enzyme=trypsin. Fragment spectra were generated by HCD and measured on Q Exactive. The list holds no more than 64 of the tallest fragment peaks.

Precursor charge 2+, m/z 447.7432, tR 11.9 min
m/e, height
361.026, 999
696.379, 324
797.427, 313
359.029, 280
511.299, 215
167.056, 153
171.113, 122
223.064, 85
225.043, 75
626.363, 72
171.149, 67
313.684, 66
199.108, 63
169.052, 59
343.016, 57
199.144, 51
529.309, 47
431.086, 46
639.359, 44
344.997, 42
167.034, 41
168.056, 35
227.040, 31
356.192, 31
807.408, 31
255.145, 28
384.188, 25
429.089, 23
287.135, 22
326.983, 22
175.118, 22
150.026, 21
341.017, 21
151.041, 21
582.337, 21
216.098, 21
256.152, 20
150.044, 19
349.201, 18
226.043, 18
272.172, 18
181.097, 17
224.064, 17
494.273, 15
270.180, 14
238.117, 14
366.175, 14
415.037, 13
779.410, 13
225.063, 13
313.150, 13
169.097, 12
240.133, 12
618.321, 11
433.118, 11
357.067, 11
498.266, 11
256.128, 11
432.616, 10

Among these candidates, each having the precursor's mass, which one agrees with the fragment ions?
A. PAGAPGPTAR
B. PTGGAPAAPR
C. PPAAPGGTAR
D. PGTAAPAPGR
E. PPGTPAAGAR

Candidate B.

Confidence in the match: 0.99
Labelled peaks: y1 = 175.118 | y2 = 272.172 | y5 = 511.299 | y5^2+ = 256.152 | y6 = 582.337 | y7 = 639.359 | y8 = 696.379 | y9 = 797.427 | b2 = 199.108 | b3 = 256.128 | b4 = 313.150 | b5 = 384.188 | y2-NH3 = 255.145 | y5-NH3 = 494.273 | y9-H2O = 779.410 | b2-H2O = 181.097 | b3-H2O = 238.117 | b5-H2O = 366.175 | a2 = 171.113 | a5 = 356.192 | int. TGG = 216.098 | int. APA = 240.133 | int. TGGA = 287.135